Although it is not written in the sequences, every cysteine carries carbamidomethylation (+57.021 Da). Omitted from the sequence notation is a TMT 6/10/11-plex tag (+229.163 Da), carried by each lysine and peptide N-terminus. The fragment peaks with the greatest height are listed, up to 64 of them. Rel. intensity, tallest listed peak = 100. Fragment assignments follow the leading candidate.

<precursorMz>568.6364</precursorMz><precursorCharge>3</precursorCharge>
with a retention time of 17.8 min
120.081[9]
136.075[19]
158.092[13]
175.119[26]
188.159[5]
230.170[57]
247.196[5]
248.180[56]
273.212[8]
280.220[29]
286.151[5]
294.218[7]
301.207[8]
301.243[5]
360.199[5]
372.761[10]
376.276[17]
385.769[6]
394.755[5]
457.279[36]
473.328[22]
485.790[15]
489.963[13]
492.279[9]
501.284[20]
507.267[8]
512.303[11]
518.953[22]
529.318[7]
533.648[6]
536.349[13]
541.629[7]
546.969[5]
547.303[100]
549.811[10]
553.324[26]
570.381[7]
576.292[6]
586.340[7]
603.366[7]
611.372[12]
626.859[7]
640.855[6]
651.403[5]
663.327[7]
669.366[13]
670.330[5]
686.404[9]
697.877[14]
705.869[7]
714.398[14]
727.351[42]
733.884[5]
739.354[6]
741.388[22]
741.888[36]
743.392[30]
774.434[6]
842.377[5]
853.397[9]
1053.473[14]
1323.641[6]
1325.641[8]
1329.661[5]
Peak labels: 175.12 = y1 +R, 360.20 = y4 +GGA, 507.27 = y5 +F, 670.33 = y6 +Y, 727.35 = y7 +G, 842.38 = y8 +D, 294.22 = b1^2 +K, 158.09 = y1-17, 286.15 = y3-17, 1053.47 = y10-64, 547.30 = parent-64^3, 120.08 = imm(F), 136.08 = imm(Y), 230.17 = tag ion
Best hit: KM[+15.9949]QDGYFGGAR
Probability: 0.99
Modifications: oxidation on M2; Chemical formula: C69[13C]8H120N18[15N]2O21S; Calculated mass: 1702.8867 Da; Bonds covered: 7 of 10

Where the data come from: The sample was obtained from Rattus norvegicus. The sample: material: whole brain. Enzyme used for proteolysis: trypsin. Spectra from Orbitrap Fusion, fragmentation method HCD.